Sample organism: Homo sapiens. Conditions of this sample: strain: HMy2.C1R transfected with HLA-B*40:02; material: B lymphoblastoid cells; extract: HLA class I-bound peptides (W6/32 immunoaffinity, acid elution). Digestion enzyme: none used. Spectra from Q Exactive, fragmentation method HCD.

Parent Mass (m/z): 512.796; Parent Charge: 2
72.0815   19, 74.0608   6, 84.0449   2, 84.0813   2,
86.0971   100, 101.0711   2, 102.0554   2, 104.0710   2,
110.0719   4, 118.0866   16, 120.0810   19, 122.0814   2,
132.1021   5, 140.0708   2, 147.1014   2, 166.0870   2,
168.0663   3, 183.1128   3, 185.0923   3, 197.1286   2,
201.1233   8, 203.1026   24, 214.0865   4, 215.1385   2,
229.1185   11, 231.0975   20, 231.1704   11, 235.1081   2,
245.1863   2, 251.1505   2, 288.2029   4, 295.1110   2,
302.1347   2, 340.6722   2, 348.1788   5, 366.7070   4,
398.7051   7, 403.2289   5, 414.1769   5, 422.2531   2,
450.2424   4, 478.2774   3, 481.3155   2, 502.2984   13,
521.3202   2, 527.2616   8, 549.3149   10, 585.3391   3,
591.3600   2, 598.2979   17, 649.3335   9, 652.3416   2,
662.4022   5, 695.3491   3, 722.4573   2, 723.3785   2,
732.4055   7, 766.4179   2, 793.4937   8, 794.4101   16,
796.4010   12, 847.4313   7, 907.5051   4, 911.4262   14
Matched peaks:
72.0815	immonium V
84.0449	immonium E-H2O
86.0971	immonium L/I
102.0554	immonium E
110.0719	immonium H
118.0866	y1
120.0810	immonium F
197.1286	PV internal
231.1704	y2
251.1505	HL internal
348.1788	b6^2
414.1769	b3
527.2616	b4
598.2979	b5
695.3491	b6
907.5051	b8
Possible sequences:
- FEHLAPVLV	0.99
Modified residues: none
Matched intensity: 46%
Cleavages seen: 6 of 8
Protein: Condensin complex subunit 1 (NCAPD2, Q15021)
Taxon: Homo sapiens
Residues the ladder does not order: F1-H3
Apparently also in the isolation window: IDFM[Oxidation]VDRL, charge 2, m/z 512.76; its peaks: y1 132.1021, b2 229.1185, y2 288.2029, y3 403.2289, y4 502.2984, y5 649.3335, y6 796.4010, y7 911.4262